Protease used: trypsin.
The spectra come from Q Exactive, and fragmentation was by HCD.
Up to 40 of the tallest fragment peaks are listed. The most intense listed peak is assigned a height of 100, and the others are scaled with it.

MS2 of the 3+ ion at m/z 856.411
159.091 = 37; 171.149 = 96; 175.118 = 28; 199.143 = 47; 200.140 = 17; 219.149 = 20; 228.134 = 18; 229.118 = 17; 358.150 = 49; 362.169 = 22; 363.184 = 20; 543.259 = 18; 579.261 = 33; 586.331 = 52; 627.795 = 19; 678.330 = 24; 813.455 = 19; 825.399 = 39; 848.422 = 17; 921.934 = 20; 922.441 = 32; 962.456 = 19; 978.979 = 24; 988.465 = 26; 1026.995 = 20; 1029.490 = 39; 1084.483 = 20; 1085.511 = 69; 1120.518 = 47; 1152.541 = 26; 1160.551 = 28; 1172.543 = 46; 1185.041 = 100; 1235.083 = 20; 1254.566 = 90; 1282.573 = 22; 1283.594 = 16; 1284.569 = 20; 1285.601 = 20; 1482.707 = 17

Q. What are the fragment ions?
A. 363.184 = y3; 579.261 = y5; 678.330 = y6; 825.399 = y7; 988.465 = y8; 1085.511 = y9; 543.259 = y9++; 1172.543 = y10; 962.456 = y16++; 1120.518 = y19++; 1185.041 = y20++; 199.143 = b2; 1282.573 = b11; 1482.707 = b13; 171.149 = a2; 229.118 = internal VE

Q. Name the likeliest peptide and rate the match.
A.
1. VVEGMQFDRGYISPYFVTDSEK (almost certain, 99%)

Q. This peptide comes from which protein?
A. Chaperonin 60 subunit beta 2, chloroplastic (LOC104237729, A0A1U7XDU4, Nicotiana sylvestris), residues 242 to 263 (not unique: other genes encoding it, 2).

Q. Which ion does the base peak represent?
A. That peak, m/z 1185.041, is y20++: the last 20 residues (EGMQFDRGYISPYFVTDSEK), charge 2+.

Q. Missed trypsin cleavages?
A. 1, located after R9.